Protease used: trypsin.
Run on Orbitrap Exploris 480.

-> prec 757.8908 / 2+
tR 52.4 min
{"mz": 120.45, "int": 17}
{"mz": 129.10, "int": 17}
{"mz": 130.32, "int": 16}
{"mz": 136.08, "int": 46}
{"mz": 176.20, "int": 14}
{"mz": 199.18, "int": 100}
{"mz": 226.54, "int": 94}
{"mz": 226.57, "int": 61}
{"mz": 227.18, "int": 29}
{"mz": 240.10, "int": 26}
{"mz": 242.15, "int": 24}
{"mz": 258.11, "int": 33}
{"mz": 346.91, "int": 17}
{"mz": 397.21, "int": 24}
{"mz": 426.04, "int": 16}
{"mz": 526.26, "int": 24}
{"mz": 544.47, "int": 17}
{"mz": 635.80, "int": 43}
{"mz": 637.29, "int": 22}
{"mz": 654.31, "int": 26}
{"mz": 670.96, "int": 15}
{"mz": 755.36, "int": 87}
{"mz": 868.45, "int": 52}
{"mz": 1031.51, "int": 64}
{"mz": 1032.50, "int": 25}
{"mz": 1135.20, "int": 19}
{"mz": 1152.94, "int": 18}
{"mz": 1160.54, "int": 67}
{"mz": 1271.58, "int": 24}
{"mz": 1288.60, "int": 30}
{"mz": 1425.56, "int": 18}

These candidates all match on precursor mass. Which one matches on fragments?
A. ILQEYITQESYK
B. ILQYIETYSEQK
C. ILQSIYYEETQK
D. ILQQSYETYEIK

Best fit: A
Matches (b and y ions) = 9 for A, 5 for B, 3 for C and 4 for D.

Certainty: near certain
Interpreted peaks:
ion	m/z
a2	199.18
y6	755.36
y9	1160.54
y8	1031.51
y7	868.45
imm(Y)	136.08
y10-H2O²⁺	635.80
internal-QE	258.11
y10	1288.60
b2	227.18
y5	654.31
internal-QE-H2O	240.10
y10-NH3	1271.58
y4	526.26
internal-LQ	242.15
y3	397.21
y5-NH3	637.29
y1-H2O	129.10